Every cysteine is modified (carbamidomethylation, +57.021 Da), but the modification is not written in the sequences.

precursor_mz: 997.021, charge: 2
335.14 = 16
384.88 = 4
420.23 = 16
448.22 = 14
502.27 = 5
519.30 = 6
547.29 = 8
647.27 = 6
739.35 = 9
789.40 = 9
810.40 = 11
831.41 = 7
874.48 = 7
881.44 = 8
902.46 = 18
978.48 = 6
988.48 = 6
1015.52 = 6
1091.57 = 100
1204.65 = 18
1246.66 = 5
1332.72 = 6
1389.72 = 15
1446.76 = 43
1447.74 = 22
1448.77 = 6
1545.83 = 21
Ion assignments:
m/z 739.35: y7
m/z 810.40: y8 +A
m/z 881.44: y9 +A
m/z 1091.57: y11 +PL
m/z 1204.65: y12 +I
m/z 1332.72: y13 +Q
m/z 1389.72: y14 +G
m/z 1446.76: y15 +G
m/z 1545.83: y16 +V
m/z 335.14: b4
m/z 448.22: b5 +I
m/z 547.29: b6 +V
m/z 789.40: b9 +GGQ
m/z 420.23: a5
m/z 519.30: a6
Suggested sequence: GGYGIVGGQIPLAAGMAFASR, probability 0.99
Calculated mass: 1992.0251 Da
Share of listed intensity explained: 75%
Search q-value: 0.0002
From protein: Pyruvate dehydrogenase E1 component subunit alpha (pdhA, Q1D8Y8)
Organism: Myxococcus xanthus
Measured neutral mass: 1992.027 Da

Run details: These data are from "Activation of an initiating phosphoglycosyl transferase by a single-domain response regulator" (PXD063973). The sample analysed here came from Myxococcus xanthus DK 1622. The enzyme used for digestion was trypsin. MS2 spectra: HCD, acquired on Orbitrap Exploris 480.